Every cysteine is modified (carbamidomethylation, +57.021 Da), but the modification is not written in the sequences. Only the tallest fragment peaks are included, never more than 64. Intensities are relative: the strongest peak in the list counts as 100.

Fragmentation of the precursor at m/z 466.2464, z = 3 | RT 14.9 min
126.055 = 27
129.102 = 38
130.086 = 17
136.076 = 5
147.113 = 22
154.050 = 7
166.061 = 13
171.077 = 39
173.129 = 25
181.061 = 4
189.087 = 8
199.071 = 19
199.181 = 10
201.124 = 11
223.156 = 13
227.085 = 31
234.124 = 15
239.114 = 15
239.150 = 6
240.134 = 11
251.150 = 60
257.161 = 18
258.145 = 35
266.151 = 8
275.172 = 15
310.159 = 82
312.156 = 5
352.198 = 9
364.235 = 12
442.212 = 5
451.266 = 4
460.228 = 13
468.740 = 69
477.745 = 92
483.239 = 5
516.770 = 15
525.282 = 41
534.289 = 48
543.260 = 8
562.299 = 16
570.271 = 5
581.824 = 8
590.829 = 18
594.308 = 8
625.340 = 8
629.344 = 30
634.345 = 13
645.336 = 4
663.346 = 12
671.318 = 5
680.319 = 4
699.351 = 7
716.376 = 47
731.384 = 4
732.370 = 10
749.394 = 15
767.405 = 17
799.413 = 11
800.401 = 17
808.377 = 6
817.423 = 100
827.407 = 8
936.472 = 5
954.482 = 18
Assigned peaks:
m/z 147.113: y(1) +K
m/z 275.172: y(2) +Q
m/z 629.344: y(3) +K[+226.0776]
m/z 716.376: y(4) +S
m/z 817.423: y(5) +T
m/z 954.482: y(6) +H
m/z 477.745: y(6)(2+)
m/z 534.289: y(7)(2+) +L
m/z 590.829: y(8)(2+) +L
m/z 634.345: y(9)(2+) +S
m/z 129.102: y(1)-18
m/z 130.086: y(1)-17
m/z 257.161: y(2)-18
m/z 258.145: y(2)-17
m/z 699.351: y(4)-17
m/z 799.413: y(5)-18
m/z 800.401: y(5)-17
m/z 936.472: y(6)-18
m/z 468.740: y(6)-18(2+)
m/z 525.282: y(7)-18(2+)
m/z 581.824: y(8)-18(2+)
m/z 625.340: y(9)-18(2+)
m/z 199.071: b(2)-18
m/z 312.156: b(3)-18
m/z 562.299: b(5)-18
m/z 663.346: b(6)-18
m/z 189.087: a(2)
m/z 173.129: internal SL-28
m/z 201.124: internal SL
m/z 223.156: internal LH-28
m/z 239.114: internal HT
m/z 251.150: internal LH
m/z 352.198: internal LHT
m/z 364.235: internal LLH
m/z 442.212: internal SK[+226.0776]
m/z 451.266: internal SLLH
m/z 483.239: internal K[+226.0776]Q
m/z 543.260: internal TSK[+226.0776]
m/z 570.271: internal SK[+226.0776]Q
m/z 671.318: internal TSK[+226.0776]Q
m/z 680.319: internal HTSK[+226.0776]
Sequence: ESLLHTSK[+226.0776]QK
Certainty: 0.90
Modified residues: biotinylation on K8
Mass error: -0.5 ppm
Matched intensity: 72%
Cleavages seen: 9 of 9
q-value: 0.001
Protein match: RE12073p (Trabd, Q9VG01)
Taxon: Drosophila melanogaster

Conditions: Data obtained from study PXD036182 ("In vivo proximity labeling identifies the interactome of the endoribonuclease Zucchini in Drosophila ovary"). Sample organism: Drosophila melanogaster. TurboID proximity labeling in Drosophila ovaries was used to map the proximal proteome of the piRNA biogenesis endoribonuclease Zucchini (Zuc). Biotinylated peptides from ovaries expressing Zuc-TurboID were compared with a control TurboID construct, here a nuclear export signal (NES) TurboID. Sample conditions: material: ovary; genotype: transgenic Zucchini-TurboID; treatment: bait: Zucchini-TurboID; extract: streptavidin-enriched biotinylated peptides. Proteins were proteolysed with trypsin. The instrument in this experiment was Orbitrap Eclipse; ions were fragmented by HCD.